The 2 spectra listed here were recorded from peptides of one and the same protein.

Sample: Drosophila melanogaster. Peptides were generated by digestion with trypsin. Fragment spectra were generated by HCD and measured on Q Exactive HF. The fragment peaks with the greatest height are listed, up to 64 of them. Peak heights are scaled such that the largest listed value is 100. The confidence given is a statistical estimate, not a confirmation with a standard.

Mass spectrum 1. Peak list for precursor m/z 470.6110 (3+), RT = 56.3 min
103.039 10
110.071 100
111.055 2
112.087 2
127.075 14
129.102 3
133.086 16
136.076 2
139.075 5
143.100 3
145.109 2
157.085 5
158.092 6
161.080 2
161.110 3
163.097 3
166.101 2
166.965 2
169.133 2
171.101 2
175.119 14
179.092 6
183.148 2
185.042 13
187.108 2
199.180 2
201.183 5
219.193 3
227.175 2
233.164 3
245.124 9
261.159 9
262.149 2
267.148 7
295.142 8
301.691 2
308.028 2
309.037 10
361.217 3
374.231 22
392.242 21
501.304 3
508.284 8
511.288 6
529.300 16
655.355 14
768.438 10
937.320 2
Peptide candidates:
1) (itraq8)-SHLLFFVSR (prob. 99%)
Ions assigned: immonium H (110.071); b1 (392.242); b2 (529.300); y5 (655.355); y1 (175.119); y6 (768.438); y2-NH3 (245.124); int LF (261.159); int FF (295.142); y4 (508.284); int FF-CO (267.148); b2-H2O (511.288); y1-NH3 (158.092); int LF-CO (233.164); y3 (361.217); a2 (501.304); int LL-CO (199.180); immonium R-NH3 (112.087); int VS (187.108); y2 (262.149); int LL (227.175)

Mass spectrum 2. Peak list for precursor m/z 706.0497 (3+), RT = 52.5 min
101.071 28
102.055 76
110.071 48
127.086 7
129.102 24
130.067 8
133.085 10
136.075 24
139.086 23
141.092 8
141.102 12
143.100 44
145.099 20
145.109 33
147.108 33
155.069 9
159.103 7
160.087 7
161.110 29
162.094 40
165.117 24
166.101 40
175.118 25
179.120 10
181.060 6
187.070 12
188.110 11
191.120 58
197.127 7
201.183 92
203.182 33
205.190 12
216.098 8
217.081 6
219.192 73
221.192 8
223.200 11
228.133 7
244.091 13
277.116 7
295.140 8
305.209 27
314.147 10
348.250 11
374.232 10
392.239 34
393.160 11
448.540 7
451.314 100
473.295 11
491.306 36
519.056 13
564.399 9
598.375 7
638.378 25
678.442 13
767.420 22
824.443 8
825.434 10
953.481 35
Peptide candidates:
1) (itraq8)-SVFEGELNEENLK(itraq8) (prob. 99%)
Ions assigned: y1 (451.314); immonium E (102.055); b2 (491.306); b6 (953.481); b1 (392.239); intact tag (305.209); b3 (638.378); b4 (767.420); y3 (678.442); b2-H2O (473.295); y2 (564.399); b5 (824.443)

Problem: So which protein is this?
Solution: Protein disulfide-isomerase (Pdi, P54399).

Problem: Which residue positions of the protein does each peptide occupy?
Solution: SVFEGELNEENLK (214-226), SHLLFFVSR (255-263).

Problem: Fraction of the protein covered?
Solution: covered=22; length=496 residues; coverage=4%